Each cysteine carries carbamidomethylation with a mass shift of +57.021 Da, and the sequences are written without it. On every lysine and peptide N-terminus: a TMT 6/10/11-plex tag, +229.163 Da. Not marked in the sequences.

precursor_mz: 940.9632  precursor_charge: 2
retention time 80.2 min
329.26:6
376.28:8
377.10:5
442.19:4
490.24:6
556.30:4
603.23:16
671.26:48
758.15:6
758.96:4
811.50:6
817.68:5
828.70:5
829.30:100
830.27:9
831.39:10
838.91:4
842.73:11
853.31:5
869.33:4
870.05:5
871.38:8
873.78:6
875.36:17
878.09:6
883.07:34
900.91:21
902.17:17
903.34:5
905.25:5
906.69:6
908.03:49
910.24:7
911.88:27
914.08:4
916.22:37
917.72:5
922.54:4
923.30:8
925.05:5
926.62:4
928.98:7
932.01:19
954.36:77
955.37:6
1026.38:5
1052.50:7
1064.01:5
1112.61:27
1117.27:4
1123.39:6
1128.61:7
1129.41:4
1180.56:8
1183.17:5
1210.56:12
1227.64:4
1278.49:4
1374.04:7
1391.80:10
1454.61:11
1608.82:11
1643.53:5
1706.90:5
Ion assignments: 829.30 y7+; 954.36 b7-H3PO4+; 671.26 b4+; 1112.61 y10-H3PO4+; 932.01 parent-H2O++; 603.23 y5+; 1210.56 y10+; 1608.82 b13-H3PO4+; 1454.61 y13-H3PO4+; 1391.80 b10+; 830.27 y7+ isotope; 871.38 b6+; 1180.56 b9-H3PO4+; 1052.50 b7+; 329.26 b1+; 1123.39 y9+; 758.15 b5+; 490.24 y4+; 955.37 b7-H3PO4+ isotope; 853.31 b6-H2O+; 1706.90 b13+; 556.30 b3+; 1227.64 y11-H3PO4+; 442.19 b2+; 1278.49 b9+
Peptide: VLNDSLT[Phospho]PEIEADR (confident, 99%)
Formula: C74[13C]4H131N19[15N]O31P
Monoisotopic mass: 1879.9131 Da
Precursor mass error: -0.7 ppm
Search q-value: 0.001
Protein match: Dachshund homolog 1 (DACH1, Q9UI36)
Species: Homo sapiens
Order not shown by the fragments: P8-E9, E11-D13

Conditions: The sample material stems from Homo sapiens. The sample: strain: HEK293T; material: cells; extract: phosphopeptide enrichment (Fe-NTA); fraction: 2. Peptides were produced with trypsin as the protease. Acquisition: CID on Orbitrap Fusion Lumos. Low-resolution MS/MS; allow 0.5 m/z on fragment masses.